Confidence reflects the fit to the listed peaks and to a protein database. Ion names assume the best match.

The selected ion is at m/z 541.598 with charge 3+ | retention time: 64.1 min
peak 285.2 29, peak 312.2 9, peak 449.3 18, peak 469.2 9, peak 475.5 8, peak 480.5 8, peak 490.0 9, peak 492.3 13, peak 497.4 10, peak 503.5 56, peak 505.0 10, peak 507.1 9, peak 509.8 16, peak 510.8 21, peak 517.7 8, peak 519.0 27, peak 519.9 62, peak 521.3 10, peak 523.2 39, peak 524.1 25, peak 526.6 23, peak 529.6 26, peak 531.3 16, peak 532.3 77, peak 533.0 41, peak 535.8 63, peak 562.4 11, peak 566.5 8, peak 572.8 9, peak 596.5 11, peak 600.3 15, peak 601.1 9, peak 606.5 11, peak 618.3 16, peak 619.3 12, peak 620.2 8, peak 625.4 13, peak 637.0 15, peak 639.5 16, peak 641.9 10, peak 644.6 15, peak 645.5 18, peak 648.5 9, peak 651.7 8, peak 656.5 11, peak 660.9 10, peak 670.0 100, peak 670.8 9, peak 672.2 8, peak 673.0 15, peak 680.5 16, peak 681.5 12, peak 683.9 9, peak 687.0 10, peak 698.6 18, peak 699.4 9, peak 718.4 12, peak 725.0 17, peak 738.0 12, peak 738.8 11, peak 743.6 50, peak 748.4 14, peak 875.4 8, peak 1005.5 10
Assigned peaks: 312.2 y2 +HR; 449.3 y3 +H; 562.4 y4 +L; 748.4 y5 +W; 1005.5 y7 +PC(+57.02); 503.5 y7^2+; 596.5 y9^2+ +SV; 670.0 y10^2+ +F; 743.6 y11^2+ +F; 285.2 b2 +HF; 618.3 b5 +FSV; 875.4 b7 +PC(+57.02); 531.3 b8^2+ +W; 656.5 b10^2+ +LH; 725.0 b11^2+ +H; 600.3 b5-H2O; 535.8 parent-H2O^3+
Leading candidate: HFFSVPC(+57.02)WLHHR (confidence 99%)
Mods: carbamidomethylation on C7
Chemical formula: C77H103N23O15S
Calculated mass: 1621.7725 Da
Protein match: Napsin-A (NAPSA, O96009)
Location: 110-121
Taxon: Homo sapiens
Peptide ends: one end was not made by the enzyme
Order taken from the database: S4-V5, P6-C7

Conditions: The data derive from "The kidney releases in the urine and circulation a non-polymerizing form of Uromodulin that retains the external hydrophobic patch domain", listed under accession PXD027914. Organism: Homo sapiens. Experimental condition: method: Orbitrap Fusion Lumos, trypsin digest, CID. Peptides were generated by digestion with trypsin. These are CID spectra. Fragment masses are of low resolution, good to about 0.5 m/z.